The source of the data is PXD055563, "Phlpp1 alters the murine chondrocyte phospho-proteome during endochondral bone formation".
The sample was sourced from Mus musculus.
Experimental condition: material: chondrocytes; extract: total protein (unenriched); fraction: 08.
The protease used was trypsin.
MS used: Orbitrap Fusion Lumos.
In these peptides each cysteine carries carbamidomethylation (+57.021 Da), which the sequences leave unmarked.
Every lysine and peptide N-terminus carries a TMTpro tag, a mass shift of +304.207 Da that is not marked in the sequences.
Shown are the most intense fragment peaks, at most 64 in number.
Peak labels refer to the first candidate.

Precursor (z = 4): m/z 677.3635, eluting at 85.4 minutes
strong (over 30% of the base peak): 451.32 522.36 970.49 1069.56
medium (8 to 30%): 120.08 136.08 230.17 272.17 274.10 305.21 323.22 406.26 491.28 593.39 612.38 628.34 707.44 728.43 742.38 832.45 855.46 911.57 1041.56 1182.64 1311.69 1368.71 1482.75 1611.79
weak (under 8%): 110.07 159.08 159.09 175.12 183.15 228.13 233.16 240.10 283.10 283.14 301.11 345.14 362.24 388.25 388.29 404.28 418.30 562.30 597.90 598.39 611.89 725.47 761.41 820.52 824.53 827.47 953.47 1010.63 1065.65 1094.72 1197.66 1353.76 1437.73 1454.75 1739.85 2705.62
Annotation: 451.32 y1+ +K, 522.36 y2+ +A, 593.39 y3+ +A, 707.44 y4+ +N, 820.52 y5+ +I, 362.24 b1+ +G, 491.28 b2+ +E, 628.34 b3+ +H, 742.38 b4+ +N, 855.46 b5+ +I, 970.49 b6+ +D, 1069.56 b7+ +V, 1182.64 b8+ +L, 1311.69 b9+ +E, 1368.71 b10+ +G, 1482.75 b11+ +N, 1611.79 b12+ +E, 1739.85 b13+ +Q, 953.47 b6-NH3+, 827.47 a5+, 1041.56 a7+, 1454.75 a11+, 228.13 internal-NI, 283.10 internal-EGN-H2O, 301.11 internal-EGN, 110.07 Imm-H, 120.08 Imm-F, 305.21 cleaved tag
Potential peptides:
* GEHNIDVLEGNEQFINAAK (very strong)
Molecular formula: C106[13C]14H190N28[15N]4O38; Precursor mass error: -0.8 ppm; Cleavages seen: 18 of 18; Source protein: Trypsin (P00761); Organism: Sus scrofa; Neutral mass: 2705.425 Da; Stretches of unproven order: none